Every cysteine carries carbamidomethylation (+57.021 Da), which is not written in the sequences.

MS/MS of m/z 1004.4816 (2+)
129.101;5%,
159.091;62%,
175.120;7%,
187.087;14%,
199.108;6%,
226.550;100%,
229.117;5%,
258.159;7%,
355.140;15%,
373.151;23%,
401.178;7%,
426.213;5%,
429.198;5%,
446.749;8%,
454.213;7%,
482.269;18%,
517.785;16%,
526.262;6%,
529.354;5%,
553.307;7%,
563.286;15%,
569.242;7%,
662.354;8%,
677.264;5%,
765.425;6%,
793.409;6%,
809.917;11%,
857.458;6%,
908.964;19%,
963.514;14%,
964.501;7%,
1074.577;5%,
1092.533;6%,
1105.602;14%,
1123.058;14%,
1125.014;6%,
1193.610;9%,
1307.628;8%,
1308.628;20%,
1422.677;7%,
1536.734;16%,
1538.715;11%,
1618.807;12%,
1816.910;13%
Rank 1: EGWVDLDTETSLVETWK
Posterior probability: 90%
Other possibilities: nothing close
Mods: none
Neutral mass: 2006.949 Da
Residues whose order the peaks leave open: E1-W3, D5-L6, T8-E9, T10-L12, E14-K17
Matched peaks:
129.101;5% y1-H2O,
159.091;62% Imm-W,
175.120;7% none,
187.087;14% none,
199.108;6% none,
226.550;100% none,
229.117;5% none,
258.159;7% none,
355.140;15% b3-H2O,
373.151;23% b3,
401.178;7% none,
426.213;5% none,
429.198;5% none,
446.749;8% none,
454.213;7% b4-H2O,
482.269;18% y8 2+,
517.785;16% none,
526.262;6% none,
529.354;5% none,
553.307;7% none,
563.286;15% y4,
569.242;7% b5-H2O,
662.354;8% y5,
677.264;5% none,
765.425;6% none,
793.409;6% none,
809.917;11% none,
857.458;6% none,
908.964;19% none,
963.514;14% y8,
964.501;7% none,
1074.577;5% none,
1092.533;6% none,
1105.602;14% none,
1123.058;14% none,
1125.014;6% none,
1193.610;9% y10,
1307.628;8% none,
1308.628;20% y11,
1422.677;7% none,
1536.734;16% y13,
1538.715;11% none,
1618.807;12% y14-NH3,
1816.910;13% none

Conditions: Taxonomy: Fomitopsis pinicola. enzyme=trypsin. MS instrument: Orbitrap Exploris 480.